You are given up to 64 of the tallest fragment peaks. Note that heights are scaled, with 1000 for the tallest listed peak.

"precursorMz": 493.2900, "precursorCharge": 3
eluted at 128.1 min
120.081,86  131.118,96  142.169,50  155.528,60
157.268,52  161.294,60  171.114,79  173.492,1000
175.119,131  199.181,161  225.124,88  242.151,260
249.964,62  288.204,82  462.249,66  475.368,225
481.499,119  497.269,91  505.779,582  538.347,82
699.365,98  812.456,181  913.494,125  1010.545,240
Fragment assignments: y1 +R (175.119), y2 +L (288.204), y4 +HL (538.347), y5 +C(cm) (699.365), y6 +L (812.456), y7 +T (913.494), y8 +P (1010.545), y8²⁺ (505.779), b2 +LQ (242.151), y8-NH3²⁺ (497.269), b2-NH3 (225.124)
Match: LQIIPTLC(cm)HLLR, very high, 99%
Modifications: carboxymethylation on C8
Intensity explained: 48%
Backbone bonds with an ion: 8 of 11
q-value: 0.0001
Organism: Homo sapiens
Measured neutral mass: 1476.848 Da
Order taken from the database: L1-Q2, H9-L10

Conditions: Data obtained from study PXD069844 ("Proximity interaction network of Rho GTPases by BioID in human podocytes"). The biological material was derived from Homo sapiens. Recorded for this sample: material: immortalized podocytes, streptavidin pulldown; treatment: BioID bait Cdc42; genotype: wild type. Digest: trypsin. Source instrument: Orbitrap Fusion.